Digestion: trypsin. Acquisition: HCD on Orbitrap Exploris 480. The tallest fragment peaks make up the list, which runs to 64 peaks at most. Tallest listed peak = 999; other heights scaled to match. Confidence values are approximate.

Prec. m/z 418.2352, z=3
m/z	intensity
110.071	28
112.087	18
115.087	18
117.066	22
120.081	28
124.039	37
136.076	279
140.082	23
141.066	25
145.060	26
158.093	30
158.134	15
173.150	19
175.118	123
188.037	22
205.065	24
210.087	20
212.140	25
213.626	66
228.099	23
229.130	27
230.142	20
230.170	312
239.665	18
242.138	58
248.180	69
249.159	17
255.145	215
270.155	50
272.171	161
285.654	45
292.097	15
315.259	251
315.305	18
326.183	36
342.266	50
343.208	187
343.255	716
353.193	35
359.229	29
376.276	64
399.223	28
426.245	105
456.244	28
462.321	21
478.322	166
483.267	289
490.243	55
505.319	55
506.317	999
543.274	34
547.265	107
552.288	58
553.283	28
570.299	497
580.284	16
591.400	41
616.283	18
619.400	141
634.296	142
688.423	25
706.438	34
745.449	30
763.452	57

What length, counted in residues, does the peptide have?
Its length is 9 residues.

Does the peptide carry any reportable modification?
Yes. To report: a TMT 6/10/11-plex tag on the N-terminus and oxidation on M6.

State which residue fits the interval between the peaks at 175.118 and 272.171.
Subtraction gives 97.053, which matches the residue mass of proline (P) (97.053).

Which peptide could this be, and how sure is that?
[+229.1629]-IYISGM[+15.9949]APR
Confidence: secure

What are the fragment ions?
175.118 [y1], 272.171 [y2], 343.208 [y3], 490.243 [y4], 547.265 [y5], 634.296 [y6], 343.255 [b1], 506.317 [b2], 619.400 [b3], 706.438 [b4], 763.452 [b5], 158.093 [y1-NH3], 255.145 [y2-NH3], 326.183 [y3-NH3], 426.245 [y4-CH4SO], 483.267 [y5-CH4SO], 570.299 [y6-CH4SO], 616.283 [y6-H2O], 688.423 [b4-H2O], 745.449 [b5-H2O], 315.259 [a1], 478.322 [a2], 591.400 [a3], 117.066 [internal-SG-CO], 145.060 [internal-SG], 205.065 [internal-GM[+15.9949]], 292.097 [internal-SGM[+15.9949]], 112.087 [immonium R-NH3], 136.076 [immonium Y], 230.170 [tag ion]

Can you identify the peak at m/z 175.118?
Identity of m/z 175.118: y1 - the last residue (R), charge 1+.